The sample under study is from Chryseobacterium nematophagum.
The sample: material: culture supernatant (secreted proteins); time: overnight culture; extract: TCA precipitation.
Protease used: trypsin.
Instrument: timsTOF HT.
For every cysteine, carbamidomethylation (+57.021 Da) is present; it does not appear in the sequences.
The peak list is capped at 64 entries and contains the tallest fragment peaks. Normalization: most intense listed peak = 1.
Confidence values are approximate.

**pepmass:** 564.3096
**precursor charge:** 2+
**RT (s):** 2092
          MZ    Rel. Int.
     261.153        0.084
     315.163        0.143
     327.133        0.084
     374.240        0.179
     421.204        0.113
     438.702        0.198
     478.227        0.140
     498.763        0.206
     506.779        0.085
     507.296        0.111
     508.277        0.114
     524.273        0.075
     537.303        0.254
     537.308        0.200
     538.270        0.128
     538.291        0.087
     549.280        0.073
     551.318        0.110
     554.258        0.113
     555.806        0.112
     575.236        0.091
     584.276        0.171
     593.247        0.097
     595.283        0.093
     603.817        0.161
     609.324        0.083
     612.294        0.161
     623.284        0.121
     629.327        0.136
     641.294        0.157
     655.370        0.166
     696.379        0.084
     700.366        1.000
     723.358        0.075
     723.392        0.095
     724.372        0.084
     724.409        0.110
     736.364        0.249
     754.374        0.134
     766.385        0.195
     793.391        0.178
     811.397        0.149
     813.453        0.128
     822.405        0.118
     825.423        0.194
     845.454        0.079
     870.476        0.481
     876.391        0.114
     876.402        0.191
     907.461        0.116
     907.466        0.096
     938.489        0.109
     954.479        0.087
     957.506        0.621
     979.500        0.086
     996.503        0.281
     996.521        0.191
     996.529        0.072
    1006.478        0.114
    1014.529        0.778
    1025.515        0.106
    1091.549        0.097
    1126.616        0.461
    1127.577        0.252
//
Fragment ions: 261.153 -> y2, 374.240 -> y3, 537.303 -> y4, 700.366 -> y5, 813.453 -> y6, 870.476 -> y7, 957.506 -> y8, 1014.529 -> y9, 315.163 -> b4, 754.374 -> b7, 996.521 -> y9-18, 498.763 -> y9-18^2, 736.364 -> b7-18, 327.133 -> internal YY, 554.258 -> internal YYLN
Peptide: IGSGIYYLNK (very strong)
Mass error: +2.1 ppm | Backbone bonds with an ion: 8 of 9